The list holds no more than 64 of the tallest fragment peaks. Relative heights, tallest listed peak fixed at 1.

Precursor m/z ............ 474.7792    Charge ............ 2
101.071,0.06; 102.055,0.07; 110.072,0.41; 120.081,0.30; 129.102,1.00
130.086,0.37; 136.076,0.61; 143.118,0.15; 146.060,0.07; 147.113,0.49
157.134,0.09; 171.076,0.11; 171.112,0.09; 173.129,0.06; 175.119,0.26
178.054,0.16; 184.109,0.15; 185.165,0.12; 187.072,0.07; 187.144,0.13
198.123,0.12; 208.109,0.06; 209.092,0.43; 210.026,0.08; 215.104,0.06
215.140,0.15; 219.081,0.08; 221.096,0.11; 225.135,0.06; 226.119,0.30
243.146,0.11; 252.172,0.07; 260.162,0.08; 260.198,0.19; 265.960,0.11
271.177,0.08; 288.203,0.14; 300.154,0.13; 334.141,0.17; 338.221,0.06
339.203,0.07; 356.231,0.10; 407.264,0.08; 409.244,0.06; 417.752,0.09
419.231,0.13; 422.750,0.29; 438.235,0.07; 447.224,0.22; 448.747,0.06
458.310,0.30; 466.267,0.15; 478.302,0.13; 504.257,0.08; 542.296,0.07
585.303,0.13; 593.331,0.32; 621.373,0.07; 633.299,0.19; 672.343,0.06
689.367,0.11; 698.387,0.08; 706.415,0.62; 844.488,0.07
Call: NKLDAFIK
Probability: 0.99
Modified residues: none; Molecular formula: C44H73N11O12; Calculated mass: 947.5440 Da; Precursor error: -0.2 ppm; Explained intensity: 47%; Bonds covered: 6 of 7; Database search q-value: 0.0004; Measured neutral mass: 947.544 Da; Residues whose order the peaks leave open: N1-K2
Peak assignments:
101.071,0.06 <none>; 102.055,0.07 <none>; 110.072,0.41 <none>; 120.081,0.30 <immonium F>; 129.102,1.00 <y1-H2O>
130.086,0.37 <y1-NH3>; 136.076,0.61 <none>; 143.118,0.15 <none>; 146.060,0.07 <none>; 147.113,0.49 <y1>
157.134,0.09 <none>; 171.076,0.11 <none>; 171.112,0.09 <none>; 173.129,0.06 <none>; 175.119,0.26 <none>
178.054,0.16 <none>; 184.109,0.15 <none>; 185.165,0.12 <none>; 187.072,0.07 <none>; 187.144,0.13 <none>
198.123,0.12 <none>; 208.109,0.06 <none>; 209.092,0.43 <none>; 210.026,0.08 <none>; 215.104,0.06 <none>
215.140,0.15 <none>; 219.081,0.08 <none>; 221.096,0.11 <none>; 225.135,0.06 <b2-H2O>; 226.119,0.30 <b2-NH3>
243.146,0.11 <b2>; 252.172,0.07 <none>; 260.162,0.08 <none>; 260.198,0.19 <y2>; 265.960,0.11 <none>
271.177,0.08 <none>; 288.203,0.14 <none>; 300.154,0.13 <int(LDA)>; 334.141,0.17 <int(DAF)>; 338.221,0.06 <b3-H2O>
339.203,0.07 <b3-NH3>; 356.231,0.10 <b3>; 407.264,0.08 <y3>; 409.244,0.06 <y7-NH3^2>; 417.752,0.09 <none>
419.231,0.13 <none>; 422.750,0.29 <none>; 438.235,0.07 <none>; 447.224,0.22 <int(LDAF)>; 448.747,0.06 <none>
458.310,0.30 <none>; 466.267,0.15 <parent-NH3^2>; 478.302,0.13 <y4>; 504.257,0.08 <none>; 542.296,0.07 <b5>
585.303,0.13 <none>; 593.331,0.32 <y5>; 621.373,0.07 <none>; 633.299,0.19 <none>; 672.343,0.06 <b6-NH3>
689.367,0.11 <b6>; 698.387,0.08 <none>; 706.415,0.62 <y6>; 844.488,0.07 <none>

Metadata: The protease here was trypsin. Acquired on Q Exactive with HCD.